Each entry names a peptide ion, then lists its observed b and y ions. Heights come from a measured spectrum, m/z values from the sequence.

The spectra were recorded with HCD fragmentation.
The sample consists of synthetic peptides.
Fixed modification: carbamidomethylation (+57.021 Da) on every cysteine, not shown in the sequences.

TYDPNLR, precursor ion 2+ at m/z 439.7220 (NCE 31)
175.119 <8> "y1";
250.153 <4> "y4^2+";
265.118 <8> "b2";
288.203 <2> "y2";
380.145 <4> "b3";
402.246 <2> "y3";
499.299 <100> "y4";
614.326 <30> "y5";
777.389 <4> "y6"

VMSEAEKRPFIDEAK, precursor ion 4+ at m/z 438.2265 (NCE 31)
147.113 <38> "y1";
218.150 <48> "y2";
231.116 <5> "b2";
318.148 <1> "b3";
347.193 <14> "y3";
410.216 <3> "y7^2+";
430.229 <1> "b11^3+";
435.238 <10> "y11^3+";
462.219 <8> "y4";
466.237 <1> "b8^2+";
478.253 <7> "y12^3+";
488.267 <5> "y8^2+";
507.263 <59> "y13^3+";
550.943 <35> "y14^3+";
552.314 <31> "y9^2+";
588.298 <5> "b10^2+";
616.835 <21> "y10^2+";
644.840 <1> "b11^2+";
652.354 <74> "y11^2+";
702.353 <3> "b12^2+";
716.875 <41> "y12^2+";
722.372 <2> "y6";
760.391 <100> "y13^2+";
766.874 <1> "b13^2+";
775.365 <1> "b7";
819.425 <8> "y7";
975.526 <1> "y8";
1175.588 <2> "b10"

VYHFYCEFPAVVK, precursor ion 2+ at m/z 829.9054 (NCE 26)
147.113 <9> "y1";
246.181 <18> "y2";
263.139 <2> "b2";
345.250 <4> "y3";
400.198 <52> "b3";
416.287 <2> "y4";
513.340 <18> "y5";
547.266 <15> "b4";
573.739 <3> "b8^2+";
622.266 <4> "b9^2+";
657.784 <6> "b10^2+";
660.408 <7> "y6";
698.840 <100> "y11^2+";
707.318 <3> "b11^2+";
710.330 <6> "b5";
780.371 <14> "y12^2+";
789.451 <4> "y7";
870.360 <4> "b6";
949.481 <16> "y8";
999.403 <10> "b7";
1112.544 <37> "y9";
1146.471 <21> "b8";
1259.613 <43> "y10";
1314.561 <12> "b10";
1396.672 <6> "y11";
1413.630 <10> "b11";
1512.698 <5> "b12"

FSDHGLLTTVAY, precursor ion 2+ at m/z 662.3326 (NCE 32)
182.081 <100> "y1";
235.108 <1> "b2";
253.118 <68> "y2";
352.187 <3> "y3";
385.695 <3> "b7^2+";
436.219 <4> "b8^2+";
486.743 <5> "b9^2+";
487.194 <7> "b4";
536.277 <2> "b10^2+";
544.215 <15> "b5";
657.299 <42> "b6";
770.383 <54> "b7";
871.431 <19> "b8";
972.479 <39> "b9";
1071.547 <17> "b10";
1142.584 <14> "b11"